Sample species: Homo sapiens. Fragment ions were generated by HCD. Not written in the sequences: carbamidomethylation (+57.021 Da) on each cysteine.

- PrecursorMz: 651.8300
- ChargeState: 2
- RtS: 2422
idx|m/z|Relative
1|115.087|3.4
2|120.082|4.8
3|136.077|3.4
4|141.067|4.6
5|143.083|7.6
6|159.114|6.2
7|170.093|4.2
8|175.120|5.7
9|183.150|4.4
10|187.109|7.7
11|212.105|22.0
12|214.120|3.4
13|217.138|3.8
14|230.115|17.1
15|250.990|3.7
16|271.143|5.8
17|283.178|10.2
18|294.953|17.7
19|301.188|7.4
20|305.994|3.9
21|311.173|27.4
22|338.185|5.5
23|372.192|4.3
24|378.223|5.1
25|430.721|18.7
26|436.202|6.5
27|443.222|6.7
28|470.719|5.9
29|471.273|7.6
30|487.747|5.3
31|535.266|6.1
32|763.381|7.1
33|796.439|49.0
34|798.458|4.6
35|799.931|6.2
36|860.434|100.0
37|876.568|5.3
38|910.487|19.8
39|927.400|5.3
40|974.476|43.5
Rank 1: AASVNPIDVNM[Oxidation]R
Estimated confidence: confident, 99%
Competing matches: none
Mods: oxidation on M11
Precursor error: +4.3 ppm
Explained intensity: 73%
Cleavages seen: 8 of 11
Protein: NAD(P)H oxidoreductase RTN4IP1, mitochondrial (RTN4IP1, Q8WWV3)
Protein's organism: Homo sapiens
Precursor neutral mass: 1301.645 Da
Order not shown by the fragments: I7-D8, N10-M11
Interpreted peaks: 115.087 is a2, 143.083 is b2, 159.114 is int. SV-CO, 175.120 is y1, 187.109 is int. SV, 212.105 is b3-H2O, 214.120 is int. VN, 230.115 is b3, 311.173 is b4-H2O, 372.192 is int. ASVN, 430.721 is y7++, 436.202 is y3, 443.222 is b5, 471.273 is y4-CH4SO, 487.747 is y8++, 535.266 is y4, 763.381 is y6, 796.439 is y7-CH4SO, 860.434 is y7, 974.476 is y8